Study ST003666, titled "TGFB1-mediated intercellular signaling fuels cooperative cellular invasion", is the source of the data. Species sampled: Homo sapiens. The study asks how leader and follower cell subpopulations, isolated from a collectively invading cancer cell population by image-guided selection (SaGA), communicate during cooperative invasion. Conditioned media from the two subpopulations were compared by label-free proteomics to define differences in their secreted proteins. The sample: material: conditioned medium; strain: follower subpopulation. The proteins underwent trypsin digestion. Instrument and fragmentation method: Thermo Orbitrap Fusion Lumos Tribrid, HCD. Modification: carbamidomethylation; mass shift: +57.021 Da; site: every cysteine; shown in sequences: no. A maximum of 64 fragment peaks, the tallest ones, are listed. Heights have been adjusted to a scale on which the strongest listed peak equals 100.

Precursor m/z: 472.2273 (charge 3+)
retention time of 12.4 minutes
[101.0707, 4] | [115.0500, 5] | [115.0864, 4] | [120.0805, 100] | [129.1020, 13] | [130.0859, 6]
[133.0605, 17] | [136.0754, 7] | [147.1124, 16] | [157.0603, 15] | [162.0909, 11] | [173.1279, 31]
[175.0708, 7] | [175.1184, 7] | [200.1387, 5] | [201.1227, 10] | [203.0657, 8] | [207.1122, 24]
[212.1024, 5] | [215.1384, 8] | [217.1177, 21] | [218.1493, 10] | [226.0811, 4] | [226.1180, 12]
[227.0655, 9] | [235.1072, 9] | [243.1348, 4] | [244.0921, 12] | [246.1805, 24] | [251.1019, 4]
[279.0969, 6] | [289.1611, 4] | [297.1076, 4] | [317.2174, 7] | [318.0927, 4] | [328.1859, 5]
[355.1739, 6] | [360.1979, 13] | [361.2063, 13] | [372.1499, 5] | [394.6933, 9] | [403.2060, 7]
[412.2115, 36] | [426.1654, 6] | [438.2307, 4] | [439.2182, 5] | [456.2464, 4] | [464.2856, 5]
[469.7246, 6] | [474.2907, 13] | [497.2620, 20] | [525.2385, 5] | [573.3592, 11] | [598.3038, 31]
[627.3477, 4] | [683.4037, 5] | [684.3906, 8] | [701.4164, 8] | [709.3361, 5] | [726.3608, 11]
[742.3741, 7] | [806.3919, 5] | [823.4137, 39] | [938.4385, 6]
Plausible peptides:
* FSLEDPQTHANR [99%]
Calculated monoisotopic mass: 1413.6637 Da
Share of listed intensity explained: 52%
Bond coverage: 8 of 11
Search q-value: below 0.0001
Protein's organism: Homo sapiens
Observed mass: 1413.660 Da
Peaks accounted for:
[101.0707, 4] <immonium Q> | [115.0500, 5] <none> | [115.0864, 4] <none> | [120.0805, 100] <immonium F> | [129.1020, 13] <none> | [130.0859, 6] <none>
[133.0605, 17] <none> | [136.0754, 7] <none> | [147.1124, 16] <none> | [157.0603, 15] <none> | [162.0909, 11] <none> | [173.1279, 31] <int. SL-CO>
[175.0708, 7] <none> | [175.1184, 7] <y1> | [200.1387, 5] <none> | [201.1227, 10] <int. SL> | [203.0657, 8] <none> | [207.1122, 24] <a2>
[212.1024, 5] <none> | [215.1384, 8] <int. LE-CO> | [217.1177, 21] <none> | [218.1493, 10] <none> | [226.0811, 4] <none> | [226.1180, 12] <int. PQ>
[227.0655, 9] <none> | [235.1072, 9] <b2> | [243.1348, 4] <int. LE> | [244.0921, 12] <none> | [246.1805, 24] <none> | [251.1019, 4] <none>
[279.0969, 6] <none> | [289.1611, 4] <y2> | [297.1076, 4] <none> | [317.2174, 7] <none> | [318.0927, 4] <none> | [328.1859, 5] <none>
[355.1739, 6] <y6-NH3²⁺> | [360.1979, 13] <y3> | [361.2063, 13] <none> | [372.1499, 5] <none> | [394.6933, 9] <none> | [403.2060, 7] <y7-H2O²⁺>
[412.2115, 36] <y7²⁺> | [426.1654, 6] <none> | [438.2307, 4] <none> | [439.2182, 5] <none> | [456.2464, 4] <none> | [464.2856, 5] <none>
[469.7246, 6] <y8²⁺> | [474.2907, 13] <none> | [497.2620, 20] <none> | [525.2385, 5] <y9-H2O²⁺> | [573.3592, 11] <none> | [598.3038, 31] <y5>
[627.3477, 4] <none> | [683.4037, 5] <none> | [684.3906, 8] <none> | [701.4164, 8] <none> | [709.3361, 5] <y6-NH3> | [726.3608, 11] <y6>
[742.3741, 7] <none> | [806.3919, 5] <y7-NH3> | [823.4137, 39] <y7> | [938.4385, 6] <y8>